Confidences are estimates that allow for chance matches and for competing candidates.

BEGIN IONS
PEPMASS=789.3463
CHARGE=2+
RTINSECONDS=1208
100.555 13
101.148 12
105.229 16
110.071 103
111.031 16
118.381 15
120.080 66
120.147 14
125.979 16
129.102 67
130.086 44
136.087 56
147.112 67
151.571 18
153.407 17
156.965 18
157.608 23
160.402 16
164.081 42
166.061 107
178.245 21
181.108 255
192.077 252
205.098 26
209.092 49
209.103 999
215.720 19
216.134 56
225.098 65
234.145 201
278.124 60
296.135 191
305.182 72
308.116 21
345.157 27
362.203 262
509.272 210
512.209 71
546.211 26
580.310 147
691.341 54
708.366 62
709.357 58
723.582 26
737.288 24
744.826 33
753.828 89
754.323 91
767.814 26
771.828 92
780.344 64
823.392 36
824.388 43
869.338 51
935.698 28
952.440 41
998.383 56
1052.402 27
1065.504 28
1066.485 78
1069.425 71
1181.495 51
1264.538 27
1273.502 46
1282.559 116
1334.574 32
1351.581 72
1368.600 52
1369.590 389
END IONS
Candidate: AHSTDNQDQ(deam)AFGASK (0.95)
Modified residues: deamidation on Q9
Molecular formula: C64H96N20O27
Calculated monoisotopic mass: 1576.6754 Da
Error: +1.7 ppm
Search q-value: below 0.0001
Measured neutral mass: 1576.678 Da
Residues the ladder does not order: none
Matched peaks: immonium H = 110.071, immonium F = 120.080, y1-H2O = 129.102, y1-NH3 = 130.086, y1 = 147.112, a2 = 181.108, internal FG = 205.098, b2 = 209.103, y2-H2O = 216.134, internal HS = 225.098, y2 = 234.145, b3-H2O = 278.124, b3 = 296.135, y3 = 305.182, y4 = 362.203, y5 = 509.272, b5 = 512.209, y6 = 580.310, y7-H2O = 691.341, y7 = 709.357, b7-NH3 = 737.288, y14-H2O^2 = 744.826, y14^2 = 753.828, b7 = 754.323, precursor-H2O^2 = 780.344, y8 = 824.388, b8 = 869.338, y9 = 952.440, b9 = 998.383, b10-NH3 = 1052.402, y10 = 1066.485, b10 = 1069.425, y11 = 1181.495, y12-H2O = 1264.538, b12 = 1273.502, y12 = 1282.559, y13-H2O = 1351.581, y13 = 1369.590

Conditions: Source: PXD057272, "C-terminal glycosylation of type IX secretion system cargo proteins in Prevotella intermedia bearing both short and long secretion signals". Sample source (organism): Prevotella intermedia ATCC 25611 = DSM 20706. The sample: strain: ATCC 25611; medium: brain-heart infusion and tryptic soy broth with hemin, vitamin K and cysteine; time: 24 h growth. Digestion was done with trypsin. Instrument used: Orbitrap Fusion Lumos.